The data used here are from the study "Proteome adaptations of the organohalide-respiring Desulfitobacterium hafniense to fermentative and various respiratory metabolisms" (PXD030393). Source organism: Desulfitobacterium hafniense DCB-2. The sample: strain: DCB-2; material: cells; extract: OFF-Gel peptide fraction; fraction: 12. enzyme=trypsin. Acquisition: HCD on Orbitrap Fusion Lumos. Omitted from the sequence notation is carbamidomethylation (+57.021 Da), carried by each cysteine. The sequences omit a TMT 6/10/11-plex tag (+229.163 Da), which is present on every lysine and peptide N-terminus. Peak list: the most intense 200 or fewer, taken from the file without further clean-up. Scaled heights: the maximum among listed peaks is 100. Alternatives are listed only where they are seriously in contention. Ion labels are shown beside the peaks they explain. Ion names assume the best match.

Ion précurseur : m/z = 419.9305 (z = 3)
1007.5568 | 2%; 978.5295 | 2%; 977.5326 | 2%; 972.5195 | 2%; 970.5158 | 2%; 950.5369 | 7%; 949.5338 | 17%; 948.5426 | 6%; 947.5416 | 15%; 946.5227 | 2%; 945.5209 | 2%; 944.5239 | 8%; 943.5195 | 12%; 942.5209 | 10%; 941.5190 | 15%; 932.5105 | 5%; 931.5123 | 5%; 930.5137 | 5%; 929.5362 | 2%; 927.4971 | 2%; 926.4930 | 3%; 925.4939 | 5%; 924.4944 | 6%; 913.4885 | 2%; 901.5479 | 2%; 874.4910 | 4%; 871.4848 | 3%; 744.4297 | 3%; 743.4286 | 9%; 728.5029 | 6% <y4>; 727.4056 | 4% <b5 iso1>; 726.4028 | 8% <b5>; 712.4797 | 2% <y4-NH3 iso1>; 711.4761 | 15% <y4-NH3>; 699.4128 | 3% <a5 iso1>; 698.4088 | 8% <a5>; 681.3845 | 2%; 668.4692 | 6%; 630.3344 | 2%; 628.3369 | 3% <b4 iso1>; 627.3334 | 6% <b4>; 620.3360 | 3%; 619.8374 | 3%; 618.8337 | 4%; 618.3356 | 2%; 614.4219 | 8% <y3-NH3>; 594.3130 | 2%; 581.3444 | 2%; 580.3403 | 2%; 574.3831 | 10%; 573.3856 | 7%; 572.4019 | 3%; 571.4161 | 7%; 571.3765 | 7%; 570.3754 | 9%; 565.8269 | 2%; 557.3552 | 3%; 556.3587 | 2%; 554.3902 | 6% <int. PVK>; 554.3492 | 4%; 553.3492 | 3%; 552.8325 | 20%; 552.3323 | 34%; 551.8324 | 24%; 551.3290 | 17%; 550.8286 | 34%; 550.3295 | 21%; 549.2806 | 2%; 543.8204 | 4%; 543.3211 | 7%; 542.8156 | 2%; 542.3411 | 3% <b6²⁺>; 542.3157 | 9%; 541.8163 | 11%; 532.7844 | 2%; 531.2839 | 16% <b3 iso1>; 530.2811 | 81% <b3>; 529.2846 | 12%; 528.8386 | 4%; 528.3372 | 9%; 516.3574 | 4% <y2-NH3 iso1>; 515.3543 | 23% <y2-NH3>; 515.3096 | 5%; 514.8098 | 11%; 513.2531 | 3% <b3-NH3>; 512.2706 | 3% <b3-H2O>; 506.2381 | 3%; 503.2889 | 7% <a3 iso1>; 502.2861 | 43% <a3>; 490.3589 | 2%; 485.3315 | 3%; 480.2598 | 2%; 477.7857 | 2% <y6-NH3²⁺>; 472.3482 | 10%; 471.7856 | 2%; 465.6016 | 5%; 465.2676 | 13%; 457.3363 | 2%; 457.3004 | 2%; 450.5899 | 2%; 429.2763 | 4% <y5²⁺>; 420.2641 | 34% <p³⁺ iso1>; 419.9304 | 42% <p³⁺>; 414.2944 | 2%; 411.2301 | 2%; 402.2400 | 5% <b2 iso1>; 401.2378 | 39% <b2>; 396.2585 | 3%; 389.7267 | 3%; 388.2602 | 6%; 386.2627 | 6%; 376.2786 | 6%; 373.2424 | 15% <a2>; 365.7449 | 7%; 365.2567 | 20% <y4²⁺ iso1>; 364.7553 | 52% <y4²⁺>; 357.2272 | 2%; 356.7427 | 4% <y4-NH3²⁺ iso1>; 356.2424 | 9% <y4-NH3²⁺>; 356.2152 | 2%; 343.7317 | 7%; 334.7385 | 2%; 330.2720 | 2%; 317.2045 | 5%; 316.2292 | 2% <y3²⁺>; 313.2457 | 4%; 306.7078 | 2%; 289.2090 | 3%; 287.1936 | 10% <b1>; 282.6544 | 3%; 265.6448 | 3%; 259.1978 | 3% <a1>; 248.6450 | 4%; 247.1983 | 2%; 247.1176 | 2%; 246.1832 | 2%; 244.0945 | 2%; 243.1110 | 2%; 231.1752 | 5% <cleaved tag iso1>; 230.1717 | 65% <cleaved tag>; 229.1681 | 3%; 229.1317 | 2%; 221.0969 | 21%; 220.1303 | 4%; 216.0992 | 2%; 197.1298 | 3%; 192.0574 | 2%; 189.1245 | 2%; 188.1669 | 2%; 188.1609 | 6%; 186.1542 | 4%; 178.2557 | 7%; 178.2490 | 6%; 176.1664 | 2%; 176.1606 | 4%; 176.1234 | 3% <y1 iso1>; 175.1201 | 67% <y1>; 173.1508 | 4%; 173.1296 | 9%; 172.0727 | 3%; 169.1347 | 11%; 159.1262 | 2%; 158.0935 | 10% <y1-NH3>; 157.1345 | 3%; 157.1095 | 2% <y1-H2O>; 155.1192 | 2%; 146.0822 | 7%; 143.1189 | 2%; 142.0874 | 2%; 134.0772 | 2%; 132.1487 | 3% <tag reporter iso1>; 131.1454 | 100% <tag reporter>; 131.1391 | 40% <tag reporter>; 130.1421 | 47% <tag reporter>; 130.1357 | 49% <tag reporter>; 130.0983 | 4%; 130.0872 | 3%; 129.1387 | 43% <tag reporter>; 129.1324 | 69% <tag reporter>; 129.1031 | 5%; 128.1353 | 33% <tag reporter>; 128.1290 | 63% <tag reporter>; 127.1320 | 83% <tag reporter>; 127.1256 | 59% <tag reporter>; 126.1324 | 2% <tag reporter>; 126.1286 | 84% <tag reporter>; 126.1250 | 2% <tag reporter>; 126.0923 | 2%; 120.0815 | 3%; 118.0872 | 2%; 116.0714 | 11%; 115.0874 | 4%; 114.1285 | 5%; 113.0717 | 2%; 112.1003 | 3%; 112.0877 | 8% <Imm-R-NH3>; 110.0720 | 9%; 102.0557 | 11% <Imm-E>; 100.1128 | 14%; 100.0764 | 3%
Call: GNEPVKR
Confidence: high
Runners-up: none found
PTMs: only the fixed ones
Precursor mass error: +7.1 ppm
Matched intensity: 63%
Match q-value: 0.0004
Protein match: Transposase IS116/IS110/IS902 family protein (Dhaf_1062, B8FRH0)
Species: Desulfitobacterium hafniense
Precursor neutral mass: 1256.770 Da